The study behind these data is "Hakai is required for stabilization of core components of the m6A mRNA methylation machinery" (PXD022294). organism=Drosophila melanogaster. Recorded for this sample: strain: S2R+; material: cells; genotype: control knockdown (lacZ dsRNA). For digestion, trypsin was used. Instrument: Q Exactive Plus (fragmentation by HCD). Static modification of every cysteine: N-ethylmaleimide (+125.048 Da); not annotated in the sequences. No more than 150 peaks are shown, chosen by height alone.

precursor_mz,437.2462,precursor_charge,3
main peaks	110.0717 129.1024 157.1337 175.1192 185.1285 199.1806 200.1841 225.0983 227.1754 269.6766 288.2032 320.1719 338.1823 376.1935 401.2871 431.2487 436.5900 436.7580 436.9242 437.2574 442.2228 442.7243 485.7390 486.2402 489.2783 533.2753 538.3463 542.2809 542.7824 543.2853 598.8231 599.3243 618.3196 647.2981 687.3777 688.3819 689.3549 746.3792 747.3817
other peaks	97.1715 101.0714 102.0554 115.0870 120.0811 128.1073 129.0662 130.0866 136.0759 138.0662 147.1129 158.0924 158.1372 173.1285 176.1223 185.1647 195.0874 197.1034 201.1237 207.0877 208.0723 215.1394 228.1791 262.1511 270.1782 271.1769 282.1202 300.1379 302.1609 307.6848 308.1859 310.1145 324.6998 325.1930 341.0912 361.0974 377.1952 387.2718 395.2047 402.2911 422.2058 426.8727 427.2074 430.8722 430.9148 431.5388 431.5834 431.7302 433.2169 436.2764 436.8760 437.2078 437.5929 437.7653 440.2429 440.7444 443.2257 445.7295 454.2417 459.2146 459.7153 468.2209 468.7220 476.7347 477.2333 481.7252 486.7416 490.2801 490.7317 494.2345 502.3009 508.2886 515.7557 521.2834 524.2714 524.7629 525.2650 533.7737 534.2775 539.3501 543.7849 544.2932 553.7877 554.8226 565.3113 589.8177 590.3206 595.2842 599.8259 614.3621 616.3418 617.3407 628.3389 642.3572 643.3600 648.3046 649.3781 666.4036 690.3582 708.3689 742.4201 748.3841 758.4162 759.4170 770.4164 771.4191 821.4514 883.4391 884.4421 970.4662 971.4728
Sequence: LLLSHGAEINSR, 0.99
Monoisotopic mass: 1308.7150 Da
Error: +1.4 ppm
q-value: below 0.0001
Measured neutral mass: 1308.717 Da
Residues whose order the peaks leave open: none
Interpreted peaks:
- y(1), 175.1192
- y(2), 262.1511
- y(3), 376.1935
- y(4), 489.2783
- y(5), 618.3196
- y(6), 689.3549
- y(7), 746.3792
- y(8), 883.4391
- y(8) 2+, 442.2228
- y(9), 970.4662
- y(9) 2+, 485.7390
- y(10) 2+, 542.2809
- y(11) 2+, 598.8231
- b(2), 227.1754
- b(8), 821.4514
- y(1)-NH3, 158.0924
- y(8)-H2O 2+, 433.2169
- y(9)-H2O 2+, 476.7347
- y(10)-H2O 2+, 533.2753
- y(11)-H2O 2+, 589.8177
- a(2), 199.1806
- internal-GA-CO, 101.0714
- internal-GA, 129.0662
- internal-HG, 195.0874
- internal-SH-CO, 197.1034
- internal-SH-H2O, 207.0877
- internal-SH, 225.0983
- internal-SHG, 282.1202
- internal-LSH-H2O, 320.1719
- internal-LSH, 338.1823
- internal-LSHG, 395.2047
- imm. E, 102.0554
- imm. H, 110.0717
- y(1) isotope, 176.1223
- a(2) isotope, 200.1841
- b(2) isotope, 228.1791
- y(3) isotope, 377.1952
- y(8) 2+ isotope, 442.7243
- y(8) 2+ 2nd isotope, 443.2257
- y(9)-H2O 2+ isotope, 477.2333
- y(9) 2+ isotope, 486.2402
- y(9) 2+ 2nd isotope, 486.7416
- y(4) isotope, 490.2801
- y(10)-H2O 2+ isotope, 533.7737
- y(10)-H2O 2+ 2nd isotope, 534.2775
- y(10) 2+ isotope, 542.7824
- y(11)-H2O 2+ isotope, 590.3206
- y(11) 2+ isotope, 599.3243
- y(11) 2+ 2nd isotope, 599.8259
- y(6) isotope, 690.3582
- y(7) isotope, 747.3817
- y(7) 2nd isotope, 748.3841
- y(8) isotope, 884.4421
- y(9) isotope, 971.4728
Probable second peptide in the scan: SIREGVQHLIR (3+, m/z 436.59): b(2) 201.1237, y(2) 288.2032, y(3) 401.2871, y(4) 538.3463, b(5) 543.2853, b(6) 642.3572, y(5) 666.4036, b(7) 770.4164